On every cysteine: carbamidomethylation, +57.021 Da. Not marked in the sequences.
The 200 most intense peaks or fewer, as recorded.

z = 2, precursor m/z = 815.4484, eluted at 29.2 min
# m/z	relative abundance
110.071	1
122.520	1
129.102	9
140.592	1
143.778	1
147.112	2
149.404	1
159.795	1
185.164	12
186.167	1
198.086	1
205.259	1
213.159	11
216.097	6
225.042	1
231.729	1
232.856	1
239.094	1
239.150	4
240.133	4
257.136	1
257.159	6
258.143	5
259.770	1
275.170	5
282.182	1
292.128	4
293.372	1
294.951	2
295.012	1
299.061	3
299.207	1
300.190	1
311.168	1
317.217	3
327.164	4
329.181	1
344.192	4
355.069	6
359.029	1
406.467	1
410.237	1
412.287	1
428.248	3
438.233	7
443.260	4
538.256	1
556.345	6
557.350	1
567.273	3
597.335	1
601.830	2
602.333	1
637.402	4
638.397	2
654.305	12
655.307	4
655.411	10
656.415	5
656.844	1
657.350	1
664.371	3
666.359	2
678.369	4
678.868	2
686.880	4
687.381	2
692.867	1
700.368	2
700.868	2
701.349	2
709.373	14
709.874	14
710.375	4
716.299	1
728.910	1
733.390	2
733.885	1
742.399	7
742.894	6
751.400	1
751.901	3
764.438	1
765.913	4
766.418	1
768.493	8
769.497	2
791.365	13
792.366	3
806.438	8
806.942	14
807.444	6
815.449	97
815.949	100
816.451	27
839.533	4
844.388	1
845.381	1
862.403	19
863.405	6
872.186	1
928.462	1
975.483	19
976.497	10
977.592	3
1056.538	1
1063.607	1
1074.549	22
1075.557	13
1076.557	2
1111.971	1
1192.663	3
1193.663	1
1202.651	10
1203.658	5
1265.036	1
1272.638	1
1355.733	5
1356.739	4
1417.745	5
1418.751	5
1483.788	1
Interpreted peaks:
  147.112 y1
  275.170 y2
  438.233 y3
  567.273 y4
  654.305 y5
  791.365 y6
  862.403 y7
  975.483 y8
  1074.549 y9
  1202.651 y10
  601.830 y10++
  1417.745 y12
  709.373 y12++
  765.913 y13++
  213.159 b2
  300.190 b3
  428.248 b4
  556.345 b5
  655.411 b6
  768.493 b7
  839.533 b8
  1063.607 b10
  1192.663 b11
  1355.733 b12
  678.369 b12++
  1483.788 b13
  742.399 b13++
  129.102 y1-H2O
  257.159 y2-H2O
  258.143 y2-NH3
  844.388 y7-H2O
  845.381 y7-NH3
  1056.538 y9-H2O
  656.844 y11-H2O++
  657.350 y11-NH3++
  700.368 y12-H2O++
  700.868 y12-NH3++
  282.182 b3-H2O
  410.237 b4-H2O
  637.402 b6-H2O
  733.390 b13-H2O++
  185.164 a2
  806.438 precursor-H2O++
  806.942 precursor-NH3++
  815.449 precursor++
  198.086 internal SQ-H2O
  216.097 internal SQ
  292.128 internal YQ
  311.168 internal LSQ-H2O
  329.181 internal LSQ
  344.192 internal SQK
  443.260 internal SQKV
  110.071 imm H
  186.167 a2 13C
  557.350 b5 13C
  602.333 y10++ 13C
  655.307 y5 13C
  656.415 b6 13C
  678.868 b12++ 13C
  709.874 y12++ 13C
  710.375 y12++ 13C2
  733.885 b13-H2O++ 13C
  742.894 b13++ 13C
  766.418 y13++ 13C
  769.497 b7 13C
  792.366 y6 13C
  807.444 precursor-NH3++ 13C
  815.949 precursor++ 13C
  816.451 precursor++ 13C2
  863.405 y7 13C
  1075.557 y9 13C
  1076.557 y9 13C2
  1193.663 b11 13C
  1203.658 y10 13C
  1356.739 b12 13C
  1418.751 y12 13C
Sequence: VLSQKVIAHSEYQK 0.99
Formula: C73H120N20O22 | Monoisotopic mass: 1628.8886 Da | Intensity explained: 88% | Bonds covered: 13 of 13 | Measured neutral mass: 1628.882 Da

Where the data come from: Sample origin: Homo sapiens. Digestion enzyme: trypsin. Acquired with HCD fragmentation.